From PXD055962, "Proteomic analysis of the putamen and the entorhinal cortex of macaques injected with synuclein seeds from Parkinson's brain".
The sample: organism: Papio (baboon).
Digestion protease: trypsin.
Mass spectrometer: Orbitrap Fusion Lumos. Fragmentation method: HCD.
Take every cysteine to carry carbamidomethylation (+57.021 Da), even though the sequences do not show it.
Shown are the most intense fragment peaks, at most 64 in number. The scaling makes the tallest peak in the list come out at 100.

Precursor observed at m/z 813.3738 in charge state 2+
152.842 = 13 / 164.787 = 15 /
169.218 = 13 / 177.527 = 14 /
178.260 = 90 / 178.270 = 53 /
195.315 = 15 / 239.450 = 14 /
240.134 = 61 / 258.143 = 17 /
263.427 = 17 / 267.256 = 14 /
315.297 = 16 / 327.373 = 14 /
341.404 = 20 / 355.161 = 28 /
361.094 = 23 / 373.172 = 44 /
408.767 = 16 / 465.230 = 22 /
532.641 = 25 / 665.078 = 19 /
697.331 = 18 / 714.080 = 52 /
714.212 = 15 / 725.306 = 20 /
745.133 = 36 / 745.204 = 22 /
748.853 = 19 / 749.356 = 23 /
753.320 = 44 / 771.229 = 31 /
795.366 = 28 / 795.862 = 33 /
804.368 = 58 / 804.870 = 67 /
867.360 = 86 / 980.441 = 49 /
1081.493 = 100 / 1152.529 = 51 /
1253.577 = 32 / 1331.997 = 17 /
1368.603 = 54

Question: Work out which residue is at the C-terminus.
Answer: Lysine (K).

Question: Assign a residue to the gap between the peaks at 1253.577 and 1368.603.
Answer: With a residue mass of 115.027, aspartate (D) matches the gap of 115.026.

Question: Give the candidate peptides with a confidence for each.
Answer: EKDTATLNCQSSGSK [0.99]

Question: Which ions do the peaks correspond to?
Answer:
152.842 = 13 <n/a> / 164.787 = 15 <n/a> /
169.218 = 13 <n/a> / 177.527 = 14 <n/a> /
178.260 = 90 <n/a> / 178.270 = 53 <n/a> /
195.315 = 15 <n/a> / 239.450 = 14 <n/a> /
240.134 = 61 <b2-H2O> / 258.143 = 17 <b2> /
263.427 = 17 <n/a> / 267.256 = 14 <n/a> /
315.297 = 16 <n/a> / 327.373 = 14 <n/a> /
341.404 = 20 <n/a> / 355.161 = 28 <b3-H2O> /
361.094 = 23 <n/a> / 373.172 = 44 <b3> /
408.767 = 16 <n/a> / 465.230 = 22 <y5> /
532.641 = 25 <n/a> / 665.078 = 19 <n/a> /
697.331 = 18 <n/a> / 714.080 = 52 <n/a> /
714.212 = 15 <n/a> / 725.306 = 20 <n/a> /
745.133 = 36 <n/a> / 745.204 = 22 <n/a> /
748.853 = 19 <y14 2+> / 749.356 = 23 <y14 2+ 13C> /
753.320 = 44 <y7> / 771.229 = 31 <n/a> /
795.366 = 28 <n/a> / 795.862 = 33 <n/a> /
804.368 = 58 <precursor-H2O 2+> / 804.870 = 67 <precursor-H2O 2+ 13C> /
867.360 = 86 <y8> / 980.441 = 49 <y9> /
1081.493 = 100 <y10> / 1152.529 = 51 <y11> /
1253.577 = 32 <y12> / 1331.997 = 17 <n/a> /
1368.603 = 54 <y13>

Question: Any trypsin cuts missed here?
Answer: Uncut after K2; total 1.